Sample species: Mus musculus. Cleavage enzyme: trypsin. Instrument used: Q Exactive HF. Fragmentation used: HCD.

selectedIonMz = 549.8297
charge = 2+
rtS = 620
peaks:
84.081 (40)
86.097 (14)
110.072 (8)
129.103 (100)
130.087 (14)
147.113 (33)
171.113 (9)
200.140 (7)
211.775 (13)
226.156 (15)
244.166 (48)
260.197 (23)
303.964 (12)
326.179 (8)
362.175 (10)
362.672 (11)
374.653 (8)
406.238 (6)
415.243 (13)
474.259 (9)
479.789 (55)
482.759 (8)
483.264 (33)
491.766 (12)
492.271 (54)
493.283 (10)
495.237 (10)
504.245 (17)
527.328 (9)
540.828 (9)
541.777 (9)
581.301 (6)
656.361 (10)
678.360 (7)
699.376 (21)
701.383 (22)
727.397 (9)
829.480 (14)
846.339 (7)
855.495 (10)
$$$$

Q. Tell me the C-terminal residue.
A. Lysine, K.

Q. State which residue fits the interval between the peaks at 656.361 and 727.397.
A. The gap equals 71.036 and corresponds to alanine (A), which has a residue mass of 71.037.

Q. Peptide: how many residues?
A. A total of 10 residues.

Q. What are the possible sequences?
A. LGVKEEAKPK
Estimated confidence: 99%

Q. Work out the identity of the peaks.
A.
K-17 immonium	84.081
L/I immonium	86.097
y1-18	129.103
y1-17	130.087
y1	147.113
b2	171.113
y2-18	226.156
y2	244.166
y7-18^2	406.238
y7^2	415.243
y9^2	493.283
precursor-18^2	540.828
b6	656.361
y6	701.383
b7	727.397
y7	829.480
b8	855.495

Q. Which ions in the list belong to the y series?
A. y1, y2, y6, y7 and y9.

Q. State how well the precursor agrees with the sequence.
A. By calculation the m/z is 549.8295, which means an error of +0.4 ppm.